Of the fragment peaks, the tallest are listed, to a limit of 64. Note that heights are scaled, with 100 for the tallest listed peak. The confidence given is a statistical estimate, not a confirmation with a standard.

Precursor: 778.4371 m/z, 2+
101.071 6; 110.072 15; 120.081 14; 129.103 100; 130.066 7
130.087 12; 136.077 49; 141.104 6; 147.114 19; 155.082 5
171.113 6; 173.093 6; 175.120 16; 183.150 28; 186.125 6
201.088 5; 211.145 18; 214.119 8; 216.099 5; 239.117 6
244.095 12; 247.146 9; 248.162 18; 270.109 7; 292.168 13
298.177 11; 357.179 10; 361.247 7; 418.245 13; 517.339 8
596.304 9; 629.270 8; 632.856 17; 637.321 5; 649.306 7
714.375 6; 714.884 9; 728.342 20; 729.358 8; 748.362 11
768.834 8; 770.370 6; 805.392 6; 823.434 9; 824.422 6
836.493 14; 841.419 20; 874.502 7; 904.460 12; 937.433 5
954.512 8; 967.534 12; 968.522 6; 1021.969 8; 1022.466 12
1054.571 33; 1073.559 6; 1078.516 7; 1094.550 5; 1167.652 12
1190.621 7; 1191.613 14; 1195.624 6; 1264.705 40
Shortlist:
1. KYPLSMGYVGVITK | secure
Modifications: none; Elemental formula: C73H118N16O19S; Error: +7.5 ppm; Share of listed intensity explained: 46%; Bonds covered: 9 of 13; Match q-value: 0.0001; Protein's organism: Saccharomyces cerevisiae; Neutral mass: 1554.860 Da; Residues whose order the peaks leave open: K1-Y2, G7-V9, G10-V11
Annotated peaks:
y1+ 147.114
y2+ 248.162
y3+ 361.247
y5+ 517.339
y8+ 836.493
y9+ 967.534
y10+ 1054.571
y11+ 1167.652
y12+ 1264.705
y12++ 632.856
b2+ 292.168
b11+ 1195.624
y1-H2O+ 129.103
y1-NH3+ 130.087
int(PLS) 298.177
int(PLSMGY) 649.306
imm Y 136.077

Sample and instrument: Material from Saccharomyces cerevisiae was analysed. Conditions of this sample: material: mitochondria; genotype: fmp40 deletion; method: Orbitrap Exploris 480, DDA positive mode. The digest was prepared with trypsin. Fragmentation | HCD.